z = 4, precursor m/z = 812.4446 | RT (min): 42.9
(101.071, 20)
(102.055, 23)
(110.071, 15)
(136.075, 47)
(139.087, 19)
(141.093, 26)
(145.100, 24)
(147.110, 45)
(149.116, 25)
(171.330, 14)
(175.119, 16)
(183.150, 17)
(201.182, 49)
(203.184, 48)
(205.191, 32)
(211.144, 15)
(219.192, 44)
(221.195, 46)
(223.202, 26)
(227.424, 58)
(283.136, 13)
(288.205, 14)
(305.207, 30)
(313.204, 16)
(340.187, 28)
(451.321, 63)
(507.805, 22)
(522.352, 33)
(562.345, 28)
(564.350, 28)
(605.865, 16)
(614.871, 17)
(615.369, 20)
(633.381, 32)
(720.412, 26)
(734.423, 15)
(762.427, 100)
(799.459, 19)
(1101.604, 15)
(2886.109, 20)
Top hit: (itraq8)-SLGAEPLEVDLK(itraq8)ESGEGQGGYAK(itraq8), high
Precursor mass error: -1.7 ppm | Matched intensity: 37% | Backbone bonds with an ion: 7 of 22 | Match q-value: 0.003 | Observed mass: 3245.749 Da
Peaks accounted for:
451.321 y1
522.352 y2
799.459 y5
562.345 b3
633.381 b4
762.427 b5
1101.604 b8
615.369 b4-H2O
340.187 int. EPL
101.071 Q immonium
102.055 E immonium
136.075 Y immonium

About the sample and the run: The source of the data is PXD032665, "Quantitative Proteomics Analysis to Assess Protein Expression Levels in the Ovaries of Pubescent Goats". The biological source of the sample is Capra hircus. Sample details: strain: Anhui white goat; material: ovary; itraq mix: prepubertal and pubertal ovaries. The protein sample was treated with trypsin for digestion. MS used: Q Exactive HF.